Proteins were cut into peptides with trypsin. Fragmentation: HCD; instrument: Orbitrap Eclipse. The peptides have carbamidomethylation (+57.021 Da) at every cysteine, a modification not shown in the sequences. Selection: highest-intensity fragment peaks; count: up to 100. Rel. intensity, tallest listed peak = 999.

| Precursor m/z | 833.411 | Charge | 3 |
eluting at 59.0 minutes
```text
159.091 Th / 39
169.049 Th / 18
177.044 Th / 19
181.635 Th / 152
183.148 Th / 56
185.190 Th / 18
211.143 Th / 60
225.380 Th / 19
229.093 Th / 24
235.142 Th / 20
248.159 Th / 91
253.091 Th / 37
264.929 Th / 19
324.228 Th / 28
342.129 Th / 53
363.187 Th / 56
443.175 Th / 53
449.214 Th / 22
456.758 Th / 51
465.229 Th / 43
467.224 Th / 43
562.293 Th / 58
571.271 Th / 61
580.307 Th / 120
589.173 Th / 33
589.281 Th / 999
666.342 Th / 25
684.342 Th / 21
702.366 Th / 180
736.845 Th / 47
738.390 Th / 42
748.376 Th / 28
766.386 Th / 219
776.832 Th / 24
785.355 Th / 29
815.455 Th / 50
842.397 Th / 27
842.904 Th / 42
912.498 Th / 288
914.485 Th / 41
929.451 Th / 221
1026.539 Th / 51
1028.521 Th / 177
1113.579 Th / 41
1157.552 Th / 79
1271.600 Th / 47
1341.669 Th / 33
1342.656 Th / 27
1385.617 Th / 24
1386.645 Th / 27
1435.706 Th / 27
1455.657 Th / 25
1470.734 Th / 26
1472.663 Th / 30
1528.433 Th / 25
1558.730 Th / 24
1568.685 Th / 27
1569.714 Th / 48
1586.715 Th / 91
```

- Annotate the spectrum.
  y2 (248.16); y3 (363.19); y5 (589.28); y6 (702.37); y7 (815.46); y8 (912.50); y8 2+ (456.76); y9 (1026.54); y10 (1113.58); y12 (1341.67); y13 (1470.73); b2 (253.09); b4 (467.22); b5 (580.31); b6 (766.39); b7 (929.45); b7 2+ (465.23); b8 (1028.52); b9 (1157.55); b10 (1271.60); b12 (1472.66); b12 2+ (736.85); b13 (1586.72); b14 2+ (842.40); y5-H2O (571.27); b4-H2O (449.21); b5-H2O (562.29); b6-H2O (748.38); b12-NH3 (1455.66); b13-H2O (1568.69); b13-NH3 (1569.71); b13-NH3 2+ (785.36); a6 (738.39); a13 (1558.73); internal PL-CO (183.15); internal PL (211.14); internal NN (229.09); internal PLL (324.23); internal PED (342.13); internal PEDT (443.18); imm(W) (159.09); b14 2+ isotope (842.90)

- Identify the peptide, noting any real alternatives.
  1) HDLTLWYVENNSNPLLPEDTK | 99%

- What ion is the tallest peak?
  The ion y5 gives the peak at m/z 589.281; it corresponds to the last 5 residues (PEDTK), charge 1+.

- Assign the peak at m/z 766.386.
  m/z 766.386 represents b6, namely the first 6 residues (HDLTLW), charge 1+.

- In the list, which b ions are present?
  b2, b4, b5, b6, b7, b8, b9, b10, b12, b13 and b14.